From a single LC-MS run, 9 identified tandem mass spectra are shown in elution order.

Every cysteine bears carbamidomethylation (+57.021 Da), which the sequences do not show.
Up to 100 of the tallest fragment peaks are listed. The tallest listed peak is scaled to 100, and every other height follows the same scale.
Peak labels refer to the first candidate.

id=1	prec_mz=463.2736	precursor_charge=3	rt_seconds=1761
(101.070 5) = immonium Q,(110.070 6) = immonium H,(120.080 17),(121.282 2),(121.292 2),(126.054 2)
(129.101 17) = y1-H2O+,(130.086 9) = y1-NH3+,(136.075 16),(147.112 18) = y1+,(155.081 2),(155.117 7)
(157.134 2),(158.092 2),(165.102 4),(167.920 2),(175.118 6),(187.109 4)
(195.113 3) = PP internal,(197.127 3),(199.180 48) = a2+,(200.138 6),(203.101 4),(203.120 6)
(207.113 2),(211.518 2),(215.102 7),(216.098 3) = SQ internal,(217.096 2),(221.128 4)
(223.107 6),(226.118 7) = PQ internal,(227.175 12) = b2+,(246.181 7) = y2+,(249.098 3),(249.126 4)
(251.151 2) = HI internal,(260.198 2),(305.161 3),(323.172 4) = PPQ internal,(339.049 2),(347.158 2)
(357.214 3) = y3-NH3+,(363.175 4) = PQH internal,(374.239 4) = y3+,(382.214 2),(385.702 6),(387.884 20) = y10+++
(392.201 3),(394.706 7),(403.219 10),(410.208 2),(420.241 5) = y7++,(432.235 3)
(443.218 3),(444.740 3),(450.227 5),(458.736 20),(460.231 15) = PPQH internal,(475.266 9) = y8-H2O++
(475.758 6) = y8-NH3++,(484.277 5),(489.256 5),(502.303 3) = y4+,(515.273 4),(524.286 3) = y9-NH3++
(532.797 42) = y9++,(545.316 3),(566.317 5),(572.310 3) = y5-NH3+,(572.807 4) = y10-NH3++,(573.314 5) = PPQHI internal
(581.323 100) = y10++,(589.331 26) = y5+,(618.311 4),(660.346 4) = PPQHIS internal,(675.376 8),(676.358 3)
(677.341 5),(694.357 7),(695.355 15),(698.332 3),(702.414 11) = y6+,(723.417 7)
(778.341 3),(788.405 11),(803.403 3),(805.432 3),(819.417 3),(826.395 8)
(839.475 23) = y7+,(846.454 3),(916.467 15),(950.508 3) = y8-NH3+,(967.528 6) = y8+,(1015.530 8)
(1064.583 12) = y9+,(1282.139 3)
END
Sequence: ILPPQHISQQVK
Match probability: 0.99
Could also be: none found
Share of listed intensity explained: 58%
Source protein: non-specific serine/threonine protein kinase (ROP37, A0A125YK14)

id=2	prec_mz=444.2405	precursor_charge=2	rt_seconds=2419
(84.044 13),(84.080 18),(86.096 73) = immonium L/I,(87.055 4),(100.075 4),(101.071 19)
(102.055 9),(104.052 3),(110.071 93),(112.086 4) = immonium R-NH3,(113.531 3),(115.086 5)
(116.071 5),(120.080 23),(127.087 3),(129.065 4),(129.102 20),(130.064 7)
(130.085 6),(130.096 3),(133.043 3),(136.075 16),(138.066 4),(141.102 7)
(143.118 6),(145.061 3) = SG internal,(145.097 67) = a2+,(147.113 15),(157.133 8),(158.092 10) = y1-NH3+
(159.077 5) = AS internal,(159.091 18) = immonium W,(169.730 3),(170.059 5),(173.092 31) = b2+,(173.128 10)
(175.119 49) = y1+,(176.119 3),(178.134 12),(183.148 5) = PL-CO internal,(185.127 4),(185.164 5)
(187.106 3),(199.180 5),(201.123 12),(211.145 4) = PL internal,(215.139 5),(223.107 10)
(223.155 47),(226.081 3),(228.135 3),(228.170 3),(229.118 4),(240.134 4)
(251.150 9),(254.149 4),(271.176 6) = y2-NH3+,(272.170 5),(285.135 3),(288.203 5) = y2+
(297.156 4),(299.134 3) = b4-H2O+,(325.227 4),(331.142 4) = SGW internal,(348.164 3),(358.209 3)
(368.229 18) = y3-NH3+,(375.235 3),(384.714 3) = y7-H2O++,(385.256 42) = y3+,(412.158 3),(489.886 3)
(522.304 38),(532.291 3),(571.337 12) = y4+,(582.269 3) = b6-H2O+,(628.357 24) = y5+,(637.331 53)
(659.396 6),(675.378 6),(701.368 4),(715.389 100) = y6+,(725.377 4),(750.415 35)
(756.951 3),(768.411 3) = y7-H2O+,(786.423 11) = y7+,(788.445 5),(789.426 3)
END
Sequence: TASGWPLR
Match probability: 0.99
Could also be: none found
Share of listed intensity explained: 44%
Source protein: PLU-1 family protein (TGME49_253750, S8F7G4)

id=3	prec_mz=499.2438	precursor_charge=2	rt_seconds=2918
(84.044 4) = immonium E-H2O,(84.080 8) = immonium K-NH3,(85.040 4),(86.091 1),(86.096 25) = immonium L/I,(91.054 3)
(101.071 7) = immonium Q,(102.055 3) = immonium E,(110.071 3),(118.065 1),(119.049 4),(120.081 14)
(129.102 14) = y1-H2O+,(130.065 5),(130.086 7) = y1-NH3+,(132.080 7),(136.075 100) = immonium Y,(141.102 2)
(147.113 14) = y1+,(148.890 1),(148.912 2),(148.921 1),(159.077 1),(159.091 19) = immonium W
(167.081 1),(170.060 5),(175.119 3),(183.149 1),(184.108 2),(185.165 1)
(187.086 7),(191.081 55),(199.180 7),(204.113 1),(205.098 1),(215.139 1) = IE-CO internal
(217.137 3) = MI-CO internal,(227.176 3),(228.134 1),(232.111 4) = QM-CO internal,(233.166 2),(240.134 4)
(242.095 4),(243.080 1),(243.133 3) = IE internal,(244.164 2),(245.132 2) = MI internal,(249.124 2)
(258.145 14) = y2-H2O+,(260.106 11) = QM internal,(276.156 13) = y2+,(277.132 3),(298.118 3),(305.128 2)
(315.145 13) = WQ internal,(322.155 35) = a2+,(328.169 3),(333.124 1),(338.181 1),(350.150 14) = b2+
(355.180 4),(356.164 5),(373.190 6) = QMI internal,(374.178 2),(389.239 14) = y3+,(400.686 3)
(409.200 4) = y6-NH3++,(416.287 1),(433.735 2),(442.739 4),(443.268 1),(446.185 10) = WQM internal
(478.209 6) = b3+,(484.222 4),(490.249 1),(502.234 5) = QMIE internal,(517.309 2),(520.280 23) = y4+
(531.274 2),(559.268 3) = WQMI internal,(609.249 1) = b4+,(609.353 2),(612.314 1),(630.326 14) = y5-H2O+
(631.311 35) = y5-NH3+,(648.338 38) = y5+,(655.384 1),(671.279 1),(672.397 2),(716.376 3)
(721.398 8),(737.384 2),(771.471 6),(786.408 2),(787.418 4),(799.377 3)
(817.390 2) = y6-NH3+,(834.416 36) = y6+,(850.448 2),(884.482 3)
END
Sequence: YWQMIEK
Match probability: 0.99
Could also be: none found
Share of listed intensity explained: 68%
Source protein: Acetyl-coenzyme A synthetase (TGME49_266640, A0A125YT21)

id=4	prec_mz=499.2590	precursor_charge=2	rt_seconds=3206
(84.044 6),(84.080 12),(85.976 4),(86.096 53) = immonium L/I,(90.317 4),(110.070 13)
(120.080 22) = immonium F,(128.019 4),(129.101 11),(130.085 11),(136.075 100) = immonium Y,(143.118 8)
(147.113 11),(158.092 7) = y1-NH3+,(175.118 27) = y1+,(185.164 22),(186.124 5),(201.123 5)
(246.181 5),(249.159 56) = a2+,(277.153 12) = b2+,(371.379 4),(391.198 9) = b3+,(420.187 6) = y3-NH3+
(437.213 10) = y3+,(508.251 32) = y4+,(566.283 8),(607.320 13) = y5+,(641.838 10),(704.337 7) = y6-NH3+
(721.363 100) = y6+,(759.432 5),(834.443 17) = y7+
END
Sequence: YLNVAFDR
Match probability: 0.99
Could also be: none found
Share of listed intensity explained: 76%
Source protein: Transcription factor s-ii (Tfiis), central domain-containing protein (TGME49_224660, S8GEU8)

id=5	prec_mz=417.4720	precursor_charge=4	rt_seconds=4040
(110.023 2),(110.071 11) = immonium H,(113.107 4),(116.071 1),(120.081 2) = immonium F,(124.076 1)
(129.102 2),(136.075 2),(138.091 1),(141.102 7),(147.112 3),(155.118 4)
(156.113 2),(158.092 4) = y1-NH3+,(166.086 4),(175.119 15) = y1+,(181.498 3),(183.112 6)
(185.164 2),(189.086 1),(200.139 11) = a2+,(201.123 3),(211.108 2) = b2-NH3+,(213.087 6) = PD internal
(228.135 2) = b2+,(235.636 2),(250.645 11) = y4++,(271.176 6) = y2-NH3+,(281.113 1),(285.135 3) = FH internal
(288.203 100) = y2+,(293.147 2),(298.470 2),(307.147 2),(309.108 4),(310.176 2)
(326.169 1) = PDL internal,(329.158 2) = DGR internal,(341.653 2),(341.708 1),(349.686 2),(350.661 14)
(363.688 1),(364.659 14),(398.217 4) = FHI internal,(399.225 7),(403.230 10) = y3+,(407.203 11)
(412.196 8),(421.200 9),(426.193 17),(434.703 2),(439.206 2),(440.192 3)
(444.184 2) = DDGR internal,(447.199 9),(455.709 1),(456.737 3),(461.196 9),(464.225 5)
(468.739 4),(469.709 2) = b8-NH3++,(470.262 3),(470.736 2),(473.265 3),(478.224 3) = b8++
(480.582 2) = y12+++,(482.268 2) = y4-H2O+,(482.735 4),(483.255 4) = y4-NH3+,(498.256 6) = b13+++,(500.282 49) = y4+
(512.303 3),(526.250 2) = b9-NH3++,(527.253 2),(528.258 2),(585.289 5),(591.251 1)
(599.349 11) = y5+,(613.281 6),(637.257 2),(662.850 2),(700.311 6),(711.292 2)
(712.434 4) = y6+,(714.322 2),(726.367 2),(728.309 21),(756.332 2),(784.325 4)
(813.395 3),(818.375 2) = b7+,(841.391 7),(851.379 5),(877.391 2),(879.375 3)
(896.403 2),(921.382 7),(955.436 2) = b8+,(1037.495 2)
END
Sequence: NLDDGRFHIVPDLR
Match probability: 0.99
Could also be: none found
Share of listed intensity explained: 49%
Source protein: Uncharacterized protein (TGME49_309600, A0A125YR84)

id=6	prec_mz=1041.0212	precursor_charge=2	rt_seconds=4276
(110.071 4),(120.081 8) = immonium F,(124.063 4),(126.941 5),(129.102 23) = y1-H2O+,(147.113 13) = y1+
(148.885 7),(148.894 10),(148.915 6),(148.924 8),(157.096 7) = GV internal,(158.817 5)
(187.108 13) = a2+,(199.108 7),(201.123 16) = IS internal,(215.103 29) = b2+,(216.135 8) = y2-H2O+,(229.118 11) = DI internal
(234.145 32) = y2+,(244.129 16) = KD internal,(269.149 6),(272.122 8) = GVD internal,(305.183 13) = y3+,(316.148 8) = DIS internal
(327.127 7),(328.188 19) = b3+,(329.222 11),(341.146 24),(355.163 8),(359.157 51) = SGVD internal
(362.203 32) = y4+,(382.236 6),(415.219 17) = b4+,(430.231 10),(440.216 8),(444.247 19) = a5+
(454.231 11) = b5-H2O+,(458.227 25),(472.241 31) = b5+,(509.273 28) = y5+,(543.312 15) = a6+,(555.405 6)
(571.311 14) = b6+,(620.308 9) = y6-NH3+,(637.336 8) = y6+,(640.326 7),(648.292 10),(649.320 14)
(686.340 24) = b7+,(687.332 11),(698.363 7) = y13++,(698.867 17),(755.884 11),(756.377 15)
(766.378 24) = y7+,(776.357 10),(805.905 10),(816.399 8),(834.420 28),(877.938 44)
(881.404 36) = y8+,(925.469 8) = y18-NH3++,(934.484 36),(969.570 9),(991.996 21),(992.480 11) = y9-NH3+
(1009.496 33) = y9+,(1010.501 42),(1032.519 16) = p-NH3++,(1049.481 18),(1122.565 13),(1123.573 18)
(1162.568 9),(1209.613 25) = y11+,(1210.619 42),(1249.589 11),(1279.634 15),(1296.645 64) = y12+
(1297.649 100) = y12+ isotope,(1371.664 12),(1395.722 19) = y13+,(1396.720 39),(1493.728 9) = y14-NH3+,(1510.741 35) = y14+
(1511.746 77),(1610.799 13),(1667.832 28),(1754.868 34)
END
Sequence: VDISGVDVSSIKDEQFGASK
Match probability: 0.99
Could also be: none found
Share of listed intensity explained: 52%
Source protein: Ribosomal protein RPL6 (RPL6, S8EXW9)

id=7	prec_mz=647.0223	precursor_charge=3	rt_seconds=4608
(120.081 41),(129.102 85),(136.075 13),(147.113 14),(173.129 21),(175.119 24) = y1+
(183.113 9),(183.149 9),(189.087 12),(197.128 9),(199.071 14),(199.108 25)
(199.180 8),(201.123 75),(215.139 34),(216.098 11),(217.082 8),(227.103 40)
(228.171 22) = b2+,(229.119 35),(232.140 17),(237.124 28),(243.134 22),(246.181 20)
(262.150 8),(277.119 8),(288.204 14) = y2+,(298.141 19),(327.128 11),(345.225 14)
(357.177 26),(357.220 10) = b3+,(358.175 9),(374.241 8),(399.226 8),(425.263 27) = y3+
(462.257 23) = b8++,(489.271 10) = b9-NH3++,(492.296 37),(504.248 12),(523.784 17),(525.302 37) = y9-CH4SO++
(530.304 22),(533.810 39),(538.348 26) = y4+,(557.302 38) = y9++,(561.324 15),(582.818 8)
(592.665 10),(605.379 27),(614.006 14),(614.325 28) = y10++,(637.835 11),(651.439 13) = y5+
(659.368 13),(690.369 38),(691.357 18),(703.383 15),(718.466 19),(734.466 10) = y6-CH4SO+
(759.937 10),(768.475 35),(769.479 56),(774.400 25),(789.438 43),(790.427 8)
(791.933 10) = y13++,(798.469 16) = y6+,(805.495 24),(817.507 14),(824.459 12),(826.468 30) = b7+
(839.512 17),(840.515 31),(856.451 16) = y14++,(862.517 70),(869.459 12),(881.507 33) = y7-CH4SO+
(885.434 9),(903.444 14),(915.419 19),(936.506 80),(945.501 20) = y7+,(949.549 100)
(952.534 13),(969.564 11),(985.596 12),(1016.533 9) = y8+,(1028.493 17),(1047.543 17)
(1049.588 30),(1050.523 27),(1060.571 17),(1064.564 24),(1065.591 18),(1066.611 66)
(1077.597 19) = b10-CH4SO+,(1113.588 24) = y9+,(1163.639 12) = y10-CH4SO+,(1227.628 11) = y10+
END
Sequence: VKELLENPAM[Oxidation]M[Oxidation]LLHLR
Match probability: 0.99
Could also be: none found
Share of listed intensity explained: 21%
Source protein: Dihydrolipoamide acetyltransferase component of pyruvate dehydrogenase complex (TGME49_319920, A0A125YJJ9)

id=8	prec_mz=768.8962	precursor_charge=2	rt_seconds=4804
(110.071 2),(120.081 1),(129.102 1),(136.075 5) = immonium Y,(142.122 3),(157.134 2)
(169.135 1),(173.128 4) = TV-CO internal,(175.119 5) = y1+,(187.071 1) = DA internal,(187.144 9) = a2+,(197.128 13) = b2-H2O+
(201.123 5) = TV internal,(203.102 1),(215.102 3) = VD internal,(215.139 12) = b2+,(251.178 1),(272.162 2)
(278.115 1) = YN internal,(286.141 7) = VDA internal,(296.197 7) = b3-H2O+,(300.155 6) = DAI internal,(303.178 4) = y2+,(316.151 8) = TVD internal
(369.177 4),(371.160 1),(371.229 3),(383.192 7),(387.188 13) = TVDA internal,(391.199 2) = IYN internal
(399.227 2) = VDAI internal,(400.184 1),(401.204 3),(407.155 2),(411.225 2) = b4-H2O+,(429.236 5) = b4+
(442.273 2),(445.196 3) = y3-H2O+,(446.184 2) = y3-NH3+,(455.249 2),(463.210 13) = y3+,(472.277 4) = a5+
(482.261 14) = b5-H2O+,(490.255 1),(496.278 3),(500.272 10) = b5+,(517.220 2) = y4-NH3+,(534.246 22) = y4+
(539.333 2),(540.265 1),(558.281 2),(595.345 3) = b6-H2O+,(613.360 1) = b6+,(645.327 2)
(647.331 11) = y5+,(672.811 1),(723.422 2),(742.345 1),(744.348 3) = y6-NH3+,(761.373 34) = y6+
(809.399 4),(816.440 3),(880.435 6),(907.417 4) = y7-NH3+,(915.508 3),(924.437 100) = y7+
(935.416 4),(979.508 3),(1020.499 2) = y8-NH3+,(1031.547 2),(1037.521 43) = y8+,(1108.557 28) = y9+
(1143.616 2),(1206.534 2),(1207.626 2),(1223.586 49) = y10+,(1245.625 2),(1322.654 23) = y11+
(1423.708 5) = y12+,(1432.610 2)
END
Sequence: ITVDAIYNIACQR
Match probability: 0.99
Could also be: none found
Share of listed intensity explained: 85%
Source protein: S1 RNA binding domain-containing protein (TGME49_211670, A0A125YJ44)

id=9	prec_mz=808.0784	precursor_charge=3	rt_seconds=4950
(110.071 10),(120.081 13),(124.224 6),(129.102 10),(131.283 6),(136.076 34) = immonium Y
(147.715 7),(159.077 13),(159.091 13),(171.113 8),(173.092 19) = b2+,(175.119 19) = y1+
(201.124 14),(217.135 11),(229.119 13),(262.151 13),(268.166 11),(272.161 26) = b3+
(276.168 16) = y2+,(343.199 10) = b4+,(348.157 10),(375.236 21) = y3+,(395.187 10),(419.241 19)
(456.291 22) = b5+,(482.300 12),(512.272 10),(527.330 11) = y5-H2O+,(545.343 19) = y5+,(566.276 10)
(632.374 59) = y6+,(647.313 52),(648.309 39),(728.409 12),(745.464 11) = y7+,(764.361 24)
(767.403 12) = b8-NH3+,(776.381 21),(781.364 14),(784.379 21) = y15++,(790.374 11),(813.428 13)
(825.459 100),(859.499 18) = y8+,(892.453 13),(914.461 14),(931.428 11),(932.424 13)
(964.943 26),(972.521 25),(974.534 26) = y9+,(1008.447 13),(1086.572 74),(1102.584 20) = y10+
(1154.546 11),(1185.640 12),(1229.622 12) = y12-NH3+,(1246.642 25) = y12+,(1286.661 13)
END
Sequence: TAVALAEQAYSAGSQDNLSAVVTR
Match probability: 0.99
Could also be: none found
Share of listed intensity explained: 36%
Source protein: Protein phosphatase 2C domain-containing protein (TGME49_278510, S8EWC1)

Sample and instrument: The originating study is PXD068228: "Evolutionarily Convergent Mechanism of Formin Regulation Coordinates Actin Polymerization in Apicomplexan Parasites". The origin of the sample is Toxoplasma gondii ME49. Sample conditions: strain: ME49; extract: in-gel tryptic digest. Proteins were cut into peptides with trypsin. Instrument | Orbitrap Eclipse.